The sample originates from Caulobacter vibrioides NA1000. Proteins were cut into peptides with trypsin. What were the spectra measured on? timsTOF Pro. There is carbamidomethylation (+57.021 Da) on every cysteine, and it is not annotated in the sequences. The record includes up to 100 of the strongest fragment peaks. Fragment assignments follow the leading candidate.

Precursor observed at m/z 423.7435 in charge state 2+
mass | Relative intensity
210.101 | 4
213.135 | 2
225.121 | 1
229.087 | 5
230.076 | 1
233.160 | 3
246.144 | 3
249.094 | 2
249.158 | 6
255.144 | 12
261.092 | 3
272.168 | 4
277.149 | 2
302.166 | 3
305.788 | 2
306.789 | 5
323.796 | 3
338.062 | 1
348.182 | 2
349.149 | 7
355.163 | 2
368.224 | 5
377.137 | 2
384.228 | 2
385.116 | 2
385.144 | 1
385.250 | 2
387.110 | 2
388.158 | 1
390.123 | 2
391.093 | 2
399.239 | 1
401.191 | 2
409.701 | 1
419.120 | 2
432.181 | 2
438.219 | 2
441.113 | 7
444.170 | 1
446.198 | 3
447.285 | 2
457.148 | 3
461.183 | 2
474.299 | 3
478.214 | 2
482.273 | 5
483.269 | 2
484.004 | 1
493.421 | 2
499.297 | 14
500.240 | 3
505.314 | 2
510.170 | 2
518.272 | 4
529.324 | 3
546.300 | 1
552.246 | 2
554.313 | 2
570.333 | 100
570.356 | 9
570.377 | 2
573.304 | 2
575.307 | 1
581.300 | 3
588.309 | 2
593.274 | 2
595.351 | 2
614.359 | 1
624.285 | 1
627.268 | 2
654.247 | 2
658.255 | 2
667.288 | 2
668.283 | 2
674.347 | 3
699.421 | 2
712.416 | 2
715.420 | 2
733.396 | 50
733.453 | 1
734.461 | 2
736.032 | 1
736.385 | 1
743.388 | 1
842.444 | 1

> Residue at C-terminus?
It is arginine (R).

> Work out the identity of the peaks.
272.168 = y2 +PR, 385.250 = y3 +L, 499.297 = y4 +N, 570.333 = y5 +A, 733.396 = y6 +Y, 277.149 = b2 +LY, 575.307 = b5 +ANL, 255.144 = y2-NH3, 368.224 = y3-NH3, 482.273 = y4-NH3, 249.158 = a2, 349.149 = int YAN

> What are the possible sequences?
LYANLPR 99%